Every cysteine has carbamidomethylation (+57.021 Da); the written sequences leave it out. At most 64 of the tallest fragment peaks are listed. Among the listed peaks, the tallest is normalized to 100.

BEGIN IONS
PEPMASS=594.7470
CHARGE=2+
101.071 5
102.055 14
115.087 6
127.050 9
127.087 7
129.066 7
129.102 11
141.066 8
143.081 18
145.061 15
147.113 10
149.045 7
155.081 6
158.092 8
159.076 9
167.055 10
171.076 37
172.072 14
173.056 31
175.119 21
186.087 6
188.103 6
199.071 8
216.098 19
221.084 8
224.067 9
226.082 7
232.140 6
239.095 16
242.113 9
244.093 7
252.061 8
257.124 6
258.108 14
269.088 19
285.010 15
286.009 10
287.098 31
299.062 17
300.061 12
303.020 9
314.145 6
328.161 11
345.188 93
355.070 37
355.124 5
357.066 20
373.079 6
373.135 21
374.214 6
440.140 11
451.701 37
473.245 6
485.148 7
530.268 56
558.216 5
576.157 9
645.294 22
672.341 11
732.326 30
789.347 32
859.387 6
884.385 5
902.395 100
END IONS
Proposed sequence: DGNP[+15.9949]GSDGQP[+15.9949]GR
Confidence in the match: probable
Modifications: oxidation on P4 and oxidation on P10
Chemical formula: C44H69N17O22
Theoretical neutral mass: 1187.4803 Da
Explained intensity: 65%
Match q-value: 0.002
Organism: Mus musculus
Order not shown by the fragments: D1-G2
Fragment annotation: [(175.12, "y(1)"), (232.14, "y(2)"), (345.19, "y(3)"), (473.25, "y(4)"), (530.27, "y(5)"), (645.29, "y(6)"), (732.33, "y(7)"), (789.35, "y(8)"), (902.40, "y(9)"), (451.70, "y(9)++"), (173.06, "b(2)"), (287.10, "b(3)"), (158.09, "y(1)-NH3"), (328.16, "y(3)-NH3"), (314.15, "y(6)-H2O++"), (884.39, "y(9)-H2O"), (269.09, "b(3)-H2O"), (440.14, "b(5)-NH3"), (145.06, "a(2)"), (143.08, "int P[+15.9949]G-CO"), (171.08, "int P[+15.9949]G"), (172.07, "int GN"), (186.09, "int GQ"), (242.11, "int QP[+15.9949]"), (258.11, "int P[+15.9949]GS"), (373.14, "int P[+15.9949]GSD"), (558.22, "int P[+15.9949]GSDGQ"), (101.07, "imm(Q)")]

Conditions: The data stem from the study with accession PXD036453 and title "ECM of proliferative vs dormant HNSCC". The study's record names Homo sapiens and Mus musculus. Experimental condition: strain: HEp3; material: tumor xenograft; health: head and neck squamous cell carcinoma; tumor state: dormant; extract: decellularized ECM-enriched insoluble fraction. Proteolysis: trypsin. Instrument used: LTQ Orbitrap Velos.